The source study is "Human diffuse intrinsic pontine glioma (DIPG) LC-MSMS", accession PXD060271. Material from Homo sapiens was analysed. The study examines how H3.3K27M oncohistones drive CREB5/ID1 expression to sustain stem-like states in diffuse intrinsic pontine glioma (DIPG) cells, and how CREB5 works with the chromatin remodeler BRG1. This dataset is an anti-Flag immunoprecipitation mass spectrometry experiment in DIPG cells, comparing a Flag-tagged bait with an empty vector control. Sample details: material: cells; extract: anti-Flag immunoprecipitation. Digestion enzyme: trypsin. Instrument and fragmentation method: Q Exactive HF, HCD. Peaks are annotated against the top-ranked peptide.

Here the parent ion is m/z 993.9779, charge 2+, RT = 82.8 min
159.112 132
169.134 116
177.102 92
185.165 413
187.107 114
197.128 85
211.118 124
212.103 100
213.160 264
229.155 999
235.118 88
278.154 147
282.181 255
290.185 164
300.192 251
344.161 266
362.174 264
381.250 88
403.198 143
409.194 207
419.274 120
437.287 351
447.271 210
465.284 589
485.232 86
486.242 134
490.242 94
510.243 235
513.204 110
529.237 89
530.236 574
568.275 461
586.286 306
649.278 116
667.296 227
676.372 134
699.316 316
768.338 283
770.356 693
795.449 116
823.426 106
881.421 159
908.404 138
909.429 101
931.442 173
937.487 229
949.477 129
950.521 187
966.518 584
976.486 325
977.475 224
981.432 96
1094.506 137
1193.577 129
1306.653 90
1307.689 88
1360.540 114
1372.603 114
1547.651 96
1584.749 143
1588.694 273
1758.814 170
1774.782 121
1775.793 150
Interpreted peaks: 229.16 y2 +PI; 403.20 y3 +C[+71.0371]; 931.44 y7; 1588.69 y13; 1774.78 y15 +SV; 213.16 b2 +IV; 300.19 b3 +S; 1193.58 b11; 1306.65 b12 +I; 1584.75 b14 +YD; 1758.81 b15 +C[+71.0371]; 282.18 b3-H2O; 381.25 b4-H2O; 185.17 a2; 529.24 int. HIYD; 1775.79 y15 iso1
Shortlist:
1) IVSVGDDQEIHIYDC[+71.0371]PI	90%
PTMs: propionamide on C15
Formula: C87H135N21O30S
Theoretical neutral mass: 1985.9404 Da
Precursor error: +0.4 ppm
Backbone bonds with an ion: 8 of 16
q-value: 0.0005
Protein's organism: Homo sapiens
Residues whose order the peaks leave open: I1-V2, G5-I10, Y13-D14, P16-I17